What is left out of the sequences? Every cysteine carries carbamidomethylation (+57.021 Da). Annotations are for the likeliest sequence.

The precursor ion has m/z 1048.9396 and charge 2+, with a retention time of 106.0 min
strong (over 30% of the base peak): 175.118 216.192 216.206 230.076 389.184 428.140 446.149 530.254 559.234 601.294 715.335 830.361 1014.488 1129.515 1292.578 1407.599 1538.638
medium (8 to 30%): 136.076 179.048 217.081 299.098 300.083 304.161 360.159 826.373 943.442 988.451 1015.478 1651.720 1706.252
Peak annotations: imm. Y 136.08, y1 175.12, int. SE 217.08, b2 230.08, b3-H2O 299.10, b3-NH3 300.08, y2 304.16, int. LMD 360.16, b4-H2O 428.14, b4 446.15, y4 530.25, b5 559.23, y5 601.29, y6 715.34, y14++ 826.37, y7 830.36, y8 943.44, y9 1014.49, y10 1129.52, y11 1292.58, y12 1407.60, y13 1538.64, y14 1651.72
Possible peptides:
  NDSELMDYDAIDNAPEER [almost certain]
Molecular formula: C85H129N23O37S
Calculated monoisotopic mass: 2095.8640 Da
Precursor error: +0.3 ppm
Intensity explained: 84%
Backbone bonds with an ion: 14 of 17
Neutral mass: 2095.865 Da

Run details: Conditions of this sample: organism: microbial mat metagenome (Epsilon- and Gammaproteobacteria); material: filamentous microbial biofilm; setting: shallow-water marine gas vent, about 3 m depth; extract: total protein, Laemmli buffer and urea, in-gel trypsin digest; method: label-free nanoLC-MS/MS, C18, Q Exactive HF, data-dependent acquisition. Digest: trypsin.